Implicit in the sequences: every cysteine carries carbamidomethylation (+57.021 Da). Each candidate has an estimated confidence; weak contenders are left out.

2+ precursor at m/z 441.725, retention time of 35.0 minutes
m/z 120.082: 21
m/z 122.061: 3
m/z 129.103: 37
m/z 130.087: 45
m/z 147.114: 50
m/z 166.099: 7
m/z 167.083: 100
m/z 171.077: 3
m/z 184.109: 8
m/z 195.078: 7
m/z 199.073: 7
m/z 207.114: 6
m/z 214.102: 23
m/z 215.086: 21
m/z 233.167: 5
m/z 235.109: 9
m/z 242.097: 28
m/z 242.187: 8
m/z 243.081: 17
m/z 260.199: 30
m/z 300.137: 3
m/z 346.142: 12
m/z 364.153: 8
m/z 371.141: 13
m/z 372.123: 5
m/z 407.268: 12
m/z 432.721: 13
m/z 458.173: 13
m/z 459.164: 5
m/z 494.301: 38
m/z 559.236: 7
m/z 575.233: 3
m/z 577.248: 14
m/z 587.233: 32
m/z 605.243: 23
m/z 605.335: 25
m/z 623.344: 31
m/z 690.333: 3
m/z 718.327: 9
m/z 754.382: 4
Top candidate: QMESFLK
Reliability: confident, 99%
From protein: Kinesin-like protein KIF22 (KIF22, Q14807); Protein positions: 644-650; Organism: Homo sapiens; Measured neutral mass: 881.435 Da; Order not fixed by the main ion series: none
Fragment assignments:
m/z 120.082: 21 Imm-F
m/z 122.061: 3 n/a
m/z 129.103: 37 y1-H2O
m/z 130.087: 45 y1-NH3
m/z 147.114: 50 y1
m/z 166.099: 7 n/a
m/z 167.083: 100 n/a
m/z 171.077: 3 n/a
m/z 184.109: 8 n/a
m/z 195.078: 7 n/a
m/z 199.073: 7 n/a
m/z 207.114: 6 internal SF-CO
m/z 214.102: 23 n/a
m/z 215.086: 21 n/a
m/z 233.167: 5 n/a
m/z 235.109: 9 internal SF
m/z 242.097: 28 b2-H2O
m/z 242.187: 8 y2-H2O
m/z 243.081: 17 b2-NH3
m/z 260.199: 30 y2
m/z 300.137: 3 n/a
m/z 346.142: 12 internal ESF-H2O
m/z 364.153: 8 internal ESF
m/z 371.141: 13 b3-H2O
m/z 372.123: 5 b3-NH3
m/z 407.268: 12 y3
m/z 432.721: 13 parent-H2O(2+)
m/z 458.173: 13 b4-H2O
m/z 459.164: 5 n/a
m/z 494.301: 38 y4
m/z 559.236: 7 n/a
m/z 575.233: 3 n/a
m/z 577.248: 14 n/a
m/z 587.233: 32 n/a
m/z 605.243: 23 b5-H2O
m/z 605.335: 25 y5-H2O
m/z 623.344: 31 y5
m/z 690.333: 3 n/a
m/z 718.327: 9 b6-H2O
m/z 754.382: 4 y6

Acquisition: The biological material was derived from Homo sapiens. Peptides were generated by digestion with trypsin. Acquired with HCD fragmentation.